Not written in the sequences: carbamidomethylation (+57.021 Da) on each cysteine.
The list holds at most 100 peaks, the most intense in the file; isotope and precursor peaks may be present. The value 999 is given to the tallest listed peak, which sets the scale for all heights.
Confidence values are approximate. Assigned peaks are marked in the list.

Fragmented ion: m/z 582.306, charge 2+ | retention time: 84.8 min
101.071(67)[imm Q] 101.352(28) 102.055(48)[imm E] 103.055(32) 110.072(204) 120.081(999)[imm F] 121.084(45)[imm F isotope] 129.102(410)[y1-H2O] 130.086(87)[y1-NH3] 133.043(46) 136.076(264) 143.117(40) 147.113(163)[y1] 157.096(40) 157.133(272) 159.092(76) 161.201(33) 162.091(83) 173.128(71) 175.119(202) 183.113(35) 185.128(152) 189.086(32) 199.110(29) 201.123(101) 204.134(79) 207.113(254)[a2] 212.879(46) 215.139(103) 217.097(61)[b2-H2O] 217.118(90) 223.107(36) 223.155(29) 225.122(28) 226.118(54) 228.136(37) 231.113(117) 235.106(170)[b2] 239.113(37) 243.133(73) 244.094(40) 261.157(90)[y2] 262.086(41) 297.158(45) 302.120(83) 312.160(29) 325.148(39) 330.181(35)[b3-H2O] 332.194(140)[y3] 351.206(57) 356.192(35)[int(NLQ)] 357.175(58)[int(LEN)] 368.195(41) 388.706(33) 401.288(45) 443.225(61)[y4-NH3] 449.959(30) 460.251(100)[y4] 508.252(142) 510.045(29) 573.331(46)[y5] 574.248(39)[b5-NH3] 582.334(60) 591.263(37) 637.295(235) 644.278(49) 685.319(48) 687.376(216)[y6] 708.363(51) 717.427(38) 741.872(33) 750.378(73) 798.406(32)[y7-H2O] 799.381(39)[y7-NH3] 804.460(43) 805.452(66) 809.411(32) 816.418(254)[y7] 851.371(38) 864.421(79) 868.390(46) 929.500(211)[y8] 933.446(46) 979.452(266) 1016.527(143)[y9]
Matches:
#1 FSLENLQANK (high, 99%)
Modified residues: none | Calculated mass: 1162.5982 Da | Share of listed intensity explained: 47% | Backbone bonds with an ion: 9 of 9 | Residues whose order the peaks leave open: none

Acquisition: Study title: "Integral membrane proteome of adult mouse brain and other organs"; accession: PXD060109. Organism(s): Mus musculus. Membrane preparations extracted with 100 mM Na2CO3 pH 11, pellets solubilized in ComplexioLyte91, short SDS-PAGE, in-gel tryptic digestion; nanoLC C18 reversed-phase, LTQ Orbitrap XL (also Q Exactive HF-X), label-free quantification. Sample details: genotype: wild type; material: spleen; extract: integral membrane fraction (carbonate-extracted); time: adult. The peptides result from digestion with trypsin.